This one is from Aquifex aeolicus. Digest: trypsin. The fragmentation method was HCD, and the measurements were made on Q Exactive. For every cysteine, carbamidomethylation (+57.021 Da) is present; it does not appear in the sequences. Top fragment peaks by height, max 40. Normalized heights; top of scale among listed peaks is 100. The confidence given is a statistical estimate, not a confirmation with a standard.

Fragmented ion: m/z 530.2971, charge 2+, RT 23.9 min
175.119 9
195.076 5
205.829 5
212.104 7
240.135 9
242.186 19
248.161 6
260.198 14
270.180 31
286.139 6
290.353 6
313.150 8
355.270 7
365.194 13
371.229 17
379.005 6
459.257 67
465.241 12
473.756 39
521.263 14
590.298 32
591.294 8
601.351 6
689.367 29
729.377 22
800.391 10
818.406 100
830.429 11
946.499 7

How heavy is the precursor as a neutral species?
Evaluating 2 × (m/z − 1.00728) gives 1058.580 Da.

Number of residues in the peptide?
Length: 9 residues.

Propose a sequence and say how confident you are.
IKEVMPNTK (prob. 99%)

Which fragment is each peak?
212.10 -> int PN | 242.19 -> b2 | 248.16 -> y2 | 313.15 -> int PNT | 371.23 -> b3 | 459.26 -> y4 | 465.24 -> y8-NH3 2+ | 473.76 -> y8 2+ | 590.30 -> y5 | 689.37 -> y6 | 800.39 -> y7-H2O | 818.41 -> y7 | 946.50 -> y8